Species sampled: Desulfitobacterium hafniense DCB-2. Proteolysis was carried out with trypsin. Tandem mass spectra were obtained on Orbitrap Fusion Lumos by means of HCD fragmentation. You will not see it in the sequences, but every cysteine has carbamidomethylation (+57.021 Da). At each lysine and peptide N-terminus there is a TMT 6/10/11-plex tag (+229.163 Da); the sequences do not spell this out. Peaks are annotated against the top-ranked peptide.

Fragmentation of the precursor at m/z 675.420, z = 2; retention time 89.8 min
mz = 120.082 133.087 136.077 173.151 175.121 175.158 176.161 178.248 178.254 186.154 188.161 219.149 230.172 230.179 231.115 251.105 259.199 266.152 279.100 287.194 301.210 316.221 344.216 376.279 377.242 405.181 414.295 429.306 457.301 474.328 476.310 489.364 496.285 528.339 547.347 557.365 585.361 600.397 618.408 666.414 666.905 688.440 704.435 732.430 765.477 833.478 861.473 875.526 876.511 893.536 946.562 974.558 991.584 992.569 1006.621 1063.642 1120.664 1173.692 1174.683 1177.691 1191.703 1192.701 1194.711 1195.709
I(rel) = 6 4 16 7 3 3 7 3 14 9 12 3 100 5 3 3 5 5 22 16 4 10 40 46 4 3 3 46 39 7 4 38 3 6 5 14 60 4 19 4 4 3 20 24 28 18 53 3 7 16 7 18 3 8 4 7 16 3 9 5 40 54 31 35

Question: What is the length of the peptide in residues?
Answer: Residue count: 8.

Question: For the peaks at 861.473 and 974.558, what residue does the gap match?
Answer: The difference is 113.085, which corresponds to leucine or isoleucine (L/I), residue mass 113.084.

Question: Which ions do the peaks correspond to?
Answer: 376.279 [y1 +K], 489.364 [y2 +L], 618.408 [y3 +E], 765.477 [y4 +F], 893.536 [y5 +Q], 1006.621 [y6 +I], 1063.642 [y7 +G], 287.194 [b1 +G], 344.216 [b2 +G], 457.301 [b3 +I], 585.361 [b4 +Q], 732.430 [b5 +F], 861.473 [b6 +E], 974.558 [b7 +L], 600.397 [y3-H2O], 875.526 [y5-H2O], 876.511 [y5-NH3], 259.199 [a1], 316.221 [a2], 429.306 [a3], 557.365 [a4], 704.435 [a5], 833.478 [a6], 946.562 [a7], 666.414 [precursor-H2O^2+], 666.905 [precursor-NH3^2+], 405.181 [QFE internal], 120.082 [immonium F], 230.172 [intact tag]

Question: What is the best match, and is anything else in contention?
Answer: GGIQFELK
Confidence: 99%

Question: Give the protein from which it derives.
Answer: Extracellular ligand-binding receptor (Dhaf_4926, B8G0I4), residues 81 to 88.